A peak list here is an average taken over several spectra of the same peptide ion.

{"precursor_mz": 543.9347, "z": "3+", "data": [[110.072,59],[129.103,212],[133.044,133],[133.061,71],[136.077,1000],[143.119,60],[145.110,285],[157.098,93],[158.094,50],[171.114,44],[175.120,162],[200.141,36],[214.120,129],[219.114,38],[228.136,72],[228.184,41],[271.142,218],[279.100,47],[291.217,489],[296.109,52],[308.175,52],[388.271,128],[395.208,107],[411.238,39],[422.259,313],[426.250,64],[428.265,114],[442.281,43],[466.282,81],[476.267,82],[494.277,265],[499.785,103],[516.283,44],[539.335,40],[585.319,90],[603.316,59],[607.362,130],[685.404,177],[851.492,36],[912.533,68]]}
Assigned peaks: 291.22 (y1 +K[+144.1021]), 422.26 (y2 +M), 585.32 (y3 +Y), 308.18 (b1 +[+144.1021]-Y), 395.21 (b2 +S), 494.28 (b3 +V), 607.36 (b4 +L), 476.27 (b3-H2O), 466.28 (a3), 279.10 (internal YD), 133.04 (imm(C(cam))), 136.08 (imm(Y)), 145.11 (whole tag)
Leading candidate: [+144.1021]-YSVLYDC[+57.0215]YMK[+144.1021] 0.99
Mods: an iTRAQ 4-plex tag on the N-terminus, carbamidomethylation on C7 and an iTRAQ 4-plex tag on K10 | Chemical formula: C69[13C]6H112N14[15N]2O20S2 | Stretches of unproven order: Y5-C7

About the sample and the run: Sampled organism(s): Plasmodium falciparum. Fragmentation by HCD.